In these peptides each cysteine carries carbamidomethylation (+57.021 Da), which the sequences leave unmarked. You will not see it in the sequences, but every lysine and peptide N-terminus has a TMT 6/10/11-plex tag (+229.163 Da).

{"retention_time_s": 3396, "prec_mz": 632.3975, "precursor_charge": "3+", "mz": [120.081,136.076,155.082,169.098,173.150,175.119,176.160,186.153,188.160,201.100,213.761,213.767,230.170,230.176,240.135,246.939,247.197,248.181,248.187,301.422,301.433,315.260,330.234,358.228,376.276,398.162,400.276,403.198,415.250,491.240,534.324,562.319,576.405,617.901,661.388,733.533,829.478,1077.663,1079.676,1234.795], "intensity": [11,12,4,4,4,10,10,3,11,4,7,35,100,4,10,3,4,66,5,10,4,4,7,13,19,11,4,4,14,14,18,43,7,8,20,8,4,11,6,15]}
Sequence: QGFVPAAYVKK, probability 0.99
Precursor error: +3.0 ppm | Matched intensity: 56% | Backbone bonds with an ion: 7 of 10
Ion assignments: [(376.276, "y1"), (733.533, "y2"), (1234.795, "y7"), (617.901, "y7++"), (358.228, "b1"), (415.250, "b2"), (562.319, "b3"), (661.388, "b4"), (829.478, "b6"), (330.234, "a1"), (534.324, "a3"), (240.135, "internal PAA"), (403.198, "internal PAAY"), (120.081, "imm F"), (136.076, "imm Y"), (230.170, "intact tag")]

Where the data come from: Sample: Mus musculus. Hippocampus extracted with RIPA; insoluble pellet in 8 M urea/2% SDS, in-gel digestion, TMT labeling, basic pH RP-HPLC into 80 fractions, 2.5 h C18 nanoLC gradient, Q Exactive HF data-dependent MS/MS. The sample: run type: fraction series; material: hippocampus; time: 12 months of age; extract: RIPA-insoluble fraction (8 M urea, 2% SDS); tmt mix: wild type and N40K transgenic; fraction: 35. Proteins were cut into peptides with trypsin. Instrument = Q Exactive HF; fragmentation = HCD.